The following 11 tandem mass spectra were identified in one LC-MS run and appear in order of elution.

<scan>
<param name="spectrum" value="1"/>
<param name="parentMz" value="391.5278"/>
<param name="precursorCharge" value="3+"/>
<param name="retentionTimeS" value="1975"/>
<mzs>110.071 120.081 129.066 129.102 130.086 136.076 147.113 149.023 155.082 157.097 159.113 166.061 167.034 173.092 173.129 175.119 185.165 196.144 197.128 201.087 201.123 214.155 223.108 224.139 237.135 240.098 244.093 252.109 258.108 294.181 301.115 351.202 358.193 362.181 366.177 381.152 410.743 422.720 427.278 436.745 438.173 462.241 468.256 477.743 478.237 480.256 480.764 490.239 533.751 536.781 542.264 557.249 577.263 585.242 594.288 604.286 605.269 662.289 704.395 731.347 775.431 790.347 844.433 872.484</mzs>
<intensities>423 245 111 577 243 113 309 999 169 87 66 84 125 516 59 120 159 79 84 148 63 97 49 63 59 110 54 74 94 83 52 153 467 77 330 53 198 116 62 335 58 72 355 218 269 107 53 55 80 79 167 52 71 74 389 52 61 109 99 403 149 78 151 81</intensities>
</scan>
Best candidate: AEQLHNEGFK (confident)
Mass error: -0.5 ppm | Bonds covered: 7 of 9 | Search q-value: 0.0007 | Protein: Carbamoyl-phosphate synthase [ammonia], mitochondrial (CPS1, P31327) | Precursor neutral mass: 1171.562 Da
Identified fragments:
- imm. H, 110.071
- imm. F, 120.081
- y1-H2O, 129.102
- y1-NH3, 130.086
- y1, 147.113
- a2, 173.092
- b2, 201.087
- int EQ-H2O, 240.098
- int NE, 244.093
- int HN, 252.109
- int EQ, 258.108
- y2, 294.181
- int NEG, 301.115
- y3, 351.202
- y6++, 366.177
- int HNE, 381.152
- y7++, 422.720
- int HNEG, 438.173
- y8-H2O++, 477.743
- y8-NH3++, 478.237
- y9-H2O++, 542.264
- y5-NH3, 577.263
- y5, 594.288
- y6, 731.347
- y7, 844.433

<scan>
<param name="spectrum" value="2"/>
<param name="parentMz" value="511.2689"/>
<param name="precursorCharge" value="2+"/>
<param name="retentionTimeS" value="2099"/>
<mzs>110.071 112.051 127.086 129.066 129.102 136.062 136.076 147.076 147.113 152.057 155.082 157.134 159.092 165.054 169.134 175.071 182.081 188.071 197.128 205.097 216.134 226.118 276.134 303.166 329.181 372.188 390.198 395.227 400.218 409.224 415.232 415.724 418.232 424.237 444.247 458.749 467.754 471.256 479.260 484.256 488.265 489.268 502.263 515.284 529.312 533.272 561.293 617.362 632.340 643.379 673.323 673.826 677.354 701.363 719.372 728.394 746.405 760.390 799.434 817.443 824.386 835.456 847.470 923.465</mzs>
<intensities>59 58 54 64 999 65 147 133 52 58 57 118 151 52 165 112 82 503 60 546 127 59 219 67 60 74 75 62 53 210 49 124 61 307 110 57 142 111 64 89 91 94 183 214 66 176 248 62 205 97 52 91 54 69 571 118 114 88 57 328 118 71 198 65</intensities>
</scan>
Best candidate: SSKSVKEAW (confident)
Mass error: -0.7 ppm | Bonds covered: 8 of 8 | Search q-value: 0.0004 | Protein: Phosphatidylinositol 4-phosphate 3-kinase C2 domain-containing subunit alpha (PIK3C2A, O00443) | Precursor neutral mass: 1020.523 Da
Identified fragments:
- a2, 147.076
- imm. W, 159.092
- b2, 175.071
- y1, 205.097
- int SK, 216.134
- y2, 276.134
- b3, 303.166
- int KEA, 329.181
- b4-H2O, 372.188
- b4, 390.198
- b8-H2O++, 400.218
- b8++, 409.224
- y7-H2O++, 415.232
- y7-NH3++, 415.724
- y7++, 424.237
- int SVKE, 444.247
- y8-H2O++, 458.749
- y8++, 467.754
- b5-H2O, 471.256
- b5, 489.268
- precursor-H2O++, 502.263
- y4, 533.272
- b6, 617.362
- y5, 632.340
- y6-H2O, 701.363
- y6, 719.372
- b7-H2O, 728.394
- b7, 746.405
- b8-H2O, 799.434
- b8, 817.443
- y7, 847.470

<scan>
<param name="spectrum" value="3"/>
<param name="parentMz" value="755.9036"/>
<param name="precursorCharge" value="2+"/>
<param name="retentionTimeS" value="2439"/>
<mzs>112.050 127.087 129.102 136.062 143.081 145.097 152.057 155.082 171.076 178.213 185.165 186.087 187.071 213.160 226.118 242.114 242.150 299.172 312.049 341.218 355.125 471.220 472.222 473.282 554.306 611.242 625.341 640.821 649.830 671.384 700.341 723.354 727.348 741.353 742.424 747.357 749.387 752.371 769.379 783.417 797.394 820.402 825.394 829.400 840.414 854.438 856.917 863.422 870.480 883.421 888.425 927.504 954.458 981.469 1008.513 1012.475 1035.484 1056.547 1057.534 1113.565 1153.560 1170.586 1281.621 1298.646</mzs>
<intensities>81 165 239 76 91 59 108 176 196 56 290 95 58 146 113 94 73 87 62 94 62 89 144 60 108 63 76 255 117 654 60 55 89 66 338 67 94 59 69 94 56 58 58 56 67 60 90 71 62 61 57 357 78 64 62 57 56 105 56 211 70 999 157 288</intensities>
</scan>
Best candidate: VLQGGEGQAPTRQAV (confident)
Mass error: +1.8 ppm | Bonds covered: 9 of 14 | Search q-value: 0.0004 | Protein: Acetyl-CoA acetyltransferase, mitochondrial (ACAT1, P24752) | Precursor neutral mass: 1509.793 Da
Identified fragments:
- a2, 185.165
- int QG, 186.087
- int GE, 187.071
- b2, 213.160
- int LQ, 242.150
- y3-H2O, 299.172
- b3, 341.218
- y4, 473.282
- int PTRQA, 554.306
- y13-H2O++, 640.821
- y13++, 649.830
- y6, 671.384
- y7, 742.424
- b8, 769.379
- b9, 840.414
- y8, 870.480
- y9, 927.504
- y10, 1056.547
- y11, 1113.565
- y12-NH3, 1153.560
- y12, 1170.586
- y13-NH3, 1281.621
- y13, 1298.646

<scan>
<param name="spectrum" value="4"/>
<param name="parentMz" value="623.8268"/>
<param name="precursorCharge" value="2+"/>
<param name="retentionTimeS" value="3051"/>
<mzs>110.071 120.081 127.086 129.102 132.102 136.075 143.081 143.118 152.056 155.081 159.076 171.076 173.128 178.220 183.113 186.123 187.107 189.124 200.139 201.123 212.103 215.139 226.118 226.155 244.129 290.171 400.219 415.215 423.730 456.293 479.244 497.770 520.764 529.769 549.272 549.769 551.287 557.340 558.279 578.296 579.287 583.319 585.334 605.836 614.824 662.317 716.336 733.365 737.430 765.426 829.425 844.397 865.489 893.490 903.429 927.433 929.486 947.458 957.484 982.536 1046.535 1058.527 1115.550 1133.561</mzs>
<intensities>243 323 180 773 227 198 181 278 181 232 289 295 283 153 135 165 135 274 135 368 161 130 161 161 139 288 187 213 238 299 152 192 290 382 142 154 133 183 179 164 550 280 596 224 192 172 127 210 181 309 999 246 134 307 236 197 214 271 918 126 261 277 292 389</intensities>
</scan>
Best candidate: ISVREPM(+15.99)QTGI (confident)
Mass error: +0.3 ppm | Bonds covered: 9 of 10 | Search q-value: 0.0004 | Protein: ATP synthase F(1) complex subunit alpha, mitochondrial (ATP5F1A, P25705) | Precursor neutral mass: 1245.639 Da
Identified fragments:
- y1, 132.102
- int TG, 159.076
- a2, 173.128
- b2-H2O, 183.113
- int SV, 187.107
- y2, 189.124
- b2, 201.123
- y3, 290.171
- y4-H2O, 400.219
- b7++, 415.215
- b4, 456.293
- b8++, 479.244
- b9-H2O++, 520.764
- b9++, 529.769
- b10-H2O++, 549.272
- b10-NH3++, 549.769
- a5, 557.340
- b10++, 558.279
- b5, 585.334
- precursor-H2O++, 614.824
- y6, 662.317
- b7-CH4SO, 765.426
- b7, 829.425
- b8-CH4SO, 893.490
- a8, 929.486
- y8, 947.458
- b8, 957.484
- y9-CH4SO, 982.536
- y9, 1046.535
- b9, 1058.527
- b10, 1115.550
- y10, 1133.561

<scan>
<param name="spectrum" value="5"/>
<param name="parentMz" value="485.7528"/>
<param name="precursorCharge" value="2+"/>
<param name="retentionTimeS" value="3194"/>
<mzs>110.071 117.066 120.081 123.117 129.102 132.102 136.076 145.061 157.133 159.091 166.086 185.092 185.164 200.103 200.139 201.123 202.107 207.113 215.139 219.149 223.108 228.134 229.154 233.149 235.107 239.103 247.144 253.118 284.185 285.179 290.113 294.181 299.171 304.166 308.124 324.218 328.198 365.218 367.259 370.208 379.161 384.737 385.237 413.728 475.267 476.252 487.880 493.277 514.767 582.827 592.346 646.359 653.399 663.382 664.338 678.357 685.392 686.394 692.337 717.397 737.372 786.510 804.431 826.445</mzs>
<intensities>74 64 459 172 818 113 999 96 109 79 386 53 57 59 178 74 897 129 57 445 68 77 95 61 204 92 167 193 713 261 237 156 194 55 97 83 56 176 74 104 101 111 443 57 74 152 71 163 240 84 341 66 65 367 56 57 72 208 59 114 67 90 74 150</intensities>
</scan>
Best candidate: GSYAVQAKF (confident)
Mass error: -1.0 ppm | Bonds covered: 7 of 8 | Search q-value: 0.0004 | Protein: Ezrin (EZR, P15311) | Precursor neutral mass: 969.491 Da
Identified fragments:
- a2, 117.066
- imm. F, 120.081
- imm. Y, 136.076
- b2, 145.061
- y1, 166.086
- y4++, 247.144
- b3-H2O, 290.113
- y2, 294.181
- int AVQ, 299.171
- b3, 308.124
- int QAK, 328.198
- y3, 365.218
- int AVQA, 370.208
- b4, 379.161
- y7++, 413.728
- y4-H2O, 475.267
- y4-NH3, 476.252
- y4, 493.277
- y5, 592.346
- y6-NH3, 646.359
- y6, 663.382
- y7, 826.445

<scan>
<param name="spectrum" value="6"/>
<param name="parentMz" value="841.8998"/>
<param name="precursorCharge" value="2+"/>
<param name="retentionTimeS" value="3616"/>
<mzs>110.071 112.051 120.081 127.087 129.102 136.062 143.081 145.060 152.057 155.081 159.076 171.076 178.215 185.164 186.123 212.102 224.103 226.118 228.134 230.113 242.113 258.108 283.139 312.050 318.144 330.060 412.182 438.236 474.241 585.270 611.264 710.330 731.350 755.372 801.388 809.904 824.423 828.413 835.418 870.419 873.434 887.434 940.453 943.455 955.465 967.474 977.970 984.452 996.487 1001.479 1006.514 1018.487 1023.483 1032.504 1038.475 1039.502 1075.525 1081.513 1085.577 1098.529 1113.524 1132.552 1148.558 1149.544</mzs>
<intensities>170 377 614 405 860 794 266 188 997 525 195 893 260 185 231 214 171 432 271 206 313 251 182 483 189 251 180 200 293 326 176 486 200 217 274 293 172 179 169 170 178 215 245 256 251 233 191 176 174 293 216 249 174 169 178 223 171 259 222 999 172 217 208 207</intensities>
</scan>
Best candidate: (-17.03)-QVLNM(+15.99)PNLNADQRNG (probable)
Mass error: +0.5 ppm | Bonds covered: 6 of 14 | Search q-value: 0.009 | Protein: Immunoglobulin G-binding protein A (spa, P38507) | Precursor neutral mass: 1681.785 Da
Identified fragments:
- b4, 438.236
- y4, 474.241
- b5, 585.270
- precursor-CH4SO++, 809.904
- y8-NH3, 870.419
- y8, 887.434
- y9-NH3, 984.452
- y9, 1001.479
- b9, 1023.483
- y10-NH3, 1081.513
- y10, 1098.529

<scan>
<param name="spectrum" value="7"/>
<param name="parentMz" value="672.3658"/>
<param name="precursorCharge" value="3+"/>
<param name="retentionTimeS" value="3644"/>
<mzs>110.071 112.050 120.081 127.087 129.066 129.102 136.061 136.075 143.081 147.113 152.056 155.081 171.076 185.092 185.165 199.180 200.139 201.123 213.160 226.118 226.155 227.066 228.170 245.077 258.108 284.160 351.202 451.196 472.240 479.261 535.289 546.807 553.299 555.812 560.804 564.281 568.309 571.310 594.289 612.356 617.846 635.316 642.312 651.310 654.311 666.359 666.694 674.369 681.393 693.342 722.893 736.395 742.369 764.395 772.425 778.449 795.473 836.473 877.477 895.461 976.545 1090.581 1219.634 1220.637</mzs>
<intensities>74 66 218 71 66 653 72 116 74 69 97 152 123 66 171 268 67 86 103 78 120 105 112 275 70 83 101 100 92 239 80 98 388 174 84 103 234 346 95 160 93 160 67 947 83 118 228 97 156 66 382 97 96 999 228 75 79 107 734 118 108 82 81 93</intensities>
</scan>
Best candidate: EDVKVPKENVLIGDGAGFK (confident)
Mass error: +1.0 ppm | Bonds covered: 15 of 18 | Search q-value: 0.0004 | Protein: Medium-chain specific acyl-CoA dehydrogenase, mitochondrial (ACADM, P11310) | Precursor neutral mass: 2014.076 Da
Identified fragments:
- imm. F, 120.081
- int GA, 129.066
- y1-H2O, 129.102
- y1, 147.113
- int VL-CO, 185.165
- int VL, 213.160
- int PK, 226.155
- b2-H2O, 227.066
- int VK, 228.170
- b2, 245.077
- y3, 351.202
- b4, 472.240
- y5, 479.261
- b5-H2O, 553.299
- b10-H2O++, 560.804
- int PKENV, 568.309
- b5, 571.310
- y6, 594.289
- y7, 651.310
- precursor-H2O+++, 666.359
- precursor-NH3+++, 666.694
- y13++, 674.369
- int PKENVL, 681.393
- y14++, 722.893
- y8, 764.395
- y15++, 772.425
- b7-H2O, 778.449
- y16++, 836.473
- y9, 877.477
- y10, 976.545
- y11, 1090.581
- y12, 1219.634
- y12 isotope, 1220.637

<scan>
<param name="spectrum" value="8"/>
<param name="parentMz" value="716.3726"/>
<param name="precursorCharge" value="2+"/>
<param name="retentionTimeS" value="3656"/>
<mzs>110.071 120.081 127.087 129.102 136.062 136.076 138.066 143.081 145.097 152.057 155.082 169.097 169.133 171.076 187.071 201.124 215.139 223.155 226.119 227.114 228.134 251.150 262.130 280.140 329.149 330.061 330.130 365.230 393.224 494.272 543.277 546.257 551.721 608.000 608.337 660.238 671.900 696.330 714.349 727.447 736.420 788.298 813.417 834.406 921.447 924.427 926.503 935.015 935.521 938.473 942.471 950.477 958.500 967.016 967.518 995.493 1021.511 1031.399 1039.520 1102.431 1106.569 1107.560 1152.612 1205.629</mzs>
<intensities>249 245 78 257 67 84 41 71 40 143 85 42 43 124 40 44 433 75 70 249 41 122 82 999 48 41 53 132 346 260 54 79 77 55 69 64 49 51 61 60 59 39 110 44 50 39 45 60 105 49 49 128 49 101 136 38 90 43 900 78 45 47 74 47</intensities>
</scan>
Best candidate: AAHLPAEFTPAVHA (confident)
Mass error: -0.0 ppm | Bonds covered: 7 of 13 | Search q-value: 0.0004 | Protein: Hemoglobin subunit alpha (HBA1, P69905) | Precursor neutral mass: 1430.731 Da
Identified fragments:
- imm. H, 110.071
- imm. F, 120.081
- b2, 143.081
- int PA, 169.097
- int HL-CO, 223.155
- y2, 227.114
- int HL, 251.150
- b3-H2O, 262.130
- b3, 280.140
- a4, 365.230
- b4, 393.224
- y5, 494.272
- int PAEFT, 546.257
- b9, 938.473
- y9, 942.471
- y10-H2O, 1021.511
- y10, 1039.520
- b11, 1106.569
- y11, 1152.612
- b12, 1205.629

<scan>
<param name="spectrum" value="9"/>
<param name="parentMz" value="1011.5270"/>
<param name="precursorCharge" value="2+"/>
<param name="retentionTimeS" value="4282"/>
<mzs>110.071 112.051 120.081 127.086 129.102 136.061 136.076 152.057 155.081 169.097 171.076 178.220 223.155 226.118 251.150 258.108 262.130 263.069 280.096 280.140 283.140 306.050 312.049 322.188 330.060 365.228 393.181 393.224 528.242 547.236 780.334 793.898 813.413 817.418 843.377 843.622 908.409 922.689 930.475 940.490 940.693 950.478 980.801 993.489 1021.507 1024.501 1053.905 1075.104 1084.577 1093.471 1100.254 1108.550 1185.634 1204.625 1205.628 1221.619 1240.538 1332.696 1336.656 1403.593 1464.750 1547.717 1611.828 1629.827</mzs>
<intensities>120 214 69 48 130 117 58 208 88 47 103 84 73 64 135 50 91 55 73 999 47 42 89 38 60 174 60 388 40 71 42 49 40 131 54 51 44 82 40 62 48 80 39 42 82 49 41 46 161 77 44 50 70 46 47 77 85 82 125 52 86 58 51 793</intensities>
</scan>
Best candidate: AAHLPAEFTPAVHASLDKF (probable)
Mass error: +1.2 ppm | Bonds covered: 7 of 18 | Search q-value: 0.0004 | Protein: Hemoglobin subunit alpha (HBA1, P69905) | Precursor neutral mass: 2021.039 Da
Identified fragments:
- imm. H, 110.071
- imm. F, 120.081
- int PA, 169.097
- int HL-CO, 223.155
- int HL, 251.150
- b3-H2O, 262.130
- b3, 280.140
- int AHL, 322.188
- a4, 365.228
- b4, 393.224
- y7, 817.418
- y17++, 940.490
- y10, 1084.577
- y11, 1185.634
- b12, 1205.628
- y12, 1332.696
- y15-H2O, 1611.828
- y15, 1629.827
Apparently also in the isolation window: AQHDEAQQNAFYQVLNM(+15.99) (2+, m/z 1011.95): y2 280.096, y3 393.181, b10 1093.471, b11 1240.538, b12 1403.593

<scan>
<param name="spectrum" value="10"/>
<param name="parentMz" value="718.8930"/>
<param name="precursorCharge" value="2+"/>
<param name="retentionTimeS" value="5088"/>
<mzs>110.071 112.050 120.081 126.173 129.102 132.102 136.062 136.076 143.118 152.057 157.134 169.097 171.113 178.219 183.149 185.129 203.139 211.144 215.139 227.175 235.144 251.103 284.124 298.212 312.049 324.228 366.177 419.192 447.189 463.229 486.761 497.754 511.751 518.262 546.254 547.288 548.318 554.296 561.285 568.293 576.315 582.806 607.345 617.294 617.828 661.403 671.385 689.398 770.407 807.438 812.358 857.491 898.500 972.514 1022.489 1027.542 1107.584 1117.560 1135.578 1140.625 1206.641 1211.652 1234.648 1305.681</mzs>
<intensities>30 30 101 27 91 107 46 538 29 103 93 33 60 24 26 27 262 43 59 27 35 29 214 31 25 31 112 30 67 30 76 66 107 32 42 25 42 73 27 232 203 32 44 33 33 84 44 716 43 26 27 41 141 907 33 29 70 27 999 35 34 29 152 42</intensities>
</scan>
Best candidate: LDHPIIPADYVAI (confident)
Mass error: +0.2 ppm | Bonds covered: 9 of 12 | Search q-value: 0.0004 | Protein: Carbamoyl-phosphate synthase [ammonia], mitochondrial (CPS1, P31327) | Precursor neutral mass: 1435.771 Da
Identified fragments:
- imm. H, 110.071
- y1, 132.102
- imm. Y, 136.076
- int VA-CO, 143.118
- int PA, 169.097
- int VA, 171.113
- int PI-CO, 183.149
- y2-H2O, 185.129
- y2, 203.139
- int PI, 211.144
- int II, 227.175
- int PAD, 284.124
- int PII, 324.228
- b3, 366.177
- int PADY, 447.189
- b4, 463.229
- b9++, 486.761
- int PADYV, 546.254
- a5, 548.318
- b10++, 568.293
- b5, 576.315
- int PIIPAD, 607.345
- int PADYVA, 617.294
- b11++, 617.828
- a6, 661.403
- b6-H2O, 671.385
- b6, 689.398
- b8, 857.491
- b9, 972.514
- a10, 1107.584
- b10-H2O, 1117.560
- b10, 1135.578
- b11, 1234.648
- b12, 1305.681

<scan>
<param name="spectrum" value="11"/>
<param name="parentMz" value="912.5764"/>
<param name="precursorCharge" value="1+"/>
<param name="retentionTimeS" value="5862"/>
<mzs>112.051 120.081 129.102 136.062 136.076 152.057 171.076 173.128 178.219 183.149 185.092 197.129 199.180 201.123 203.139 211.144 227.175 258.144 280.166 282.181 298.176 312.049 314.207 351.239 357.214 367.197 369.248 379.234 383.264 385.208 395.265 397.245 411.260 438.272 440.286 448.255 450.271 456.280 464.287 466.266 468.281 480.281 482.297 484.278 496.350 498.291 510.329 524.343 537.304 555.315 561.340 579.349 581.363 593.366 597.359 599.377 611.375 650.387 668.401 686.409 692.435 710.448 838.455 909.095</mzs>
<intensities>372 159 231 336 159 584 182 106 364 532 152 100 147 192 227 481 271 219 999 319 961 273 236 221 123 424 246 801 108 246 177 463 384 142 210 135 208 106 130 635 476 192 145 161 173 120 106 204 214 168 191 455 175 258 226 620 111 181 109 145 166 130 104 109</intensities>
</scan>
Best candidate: ILSPLSVAL (confident)
Mass error: -0.0 ppm | Bonds covered: 6 of 8 | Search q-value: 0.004 | Protein: Alpha-2-antiplasmin (SERPINF2, P08697) | Precursor neutral mass: 911.569 Da
Identified fragments:
- a2, 199.180
- y2, 203.139
- b2, 227.175
- b3, 314.207
- a4, 383.264
- b4, 411.260
- a5, 496.350
- b5, 524.343
- y6-H2O, 581.363
- b6-H2O, 593.366
- y6, 599.377
- b6, 611.375
- y7-H2O, 668.401
- y7, 686.409
- b7-H2O, 692.435
- b7, 710.448

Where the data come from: Sample organism: Homo sapiens. The workflow contained no protease digestion step. Fragment spectra were generated by HCD and measured on Orbitrap Fusion Lumos.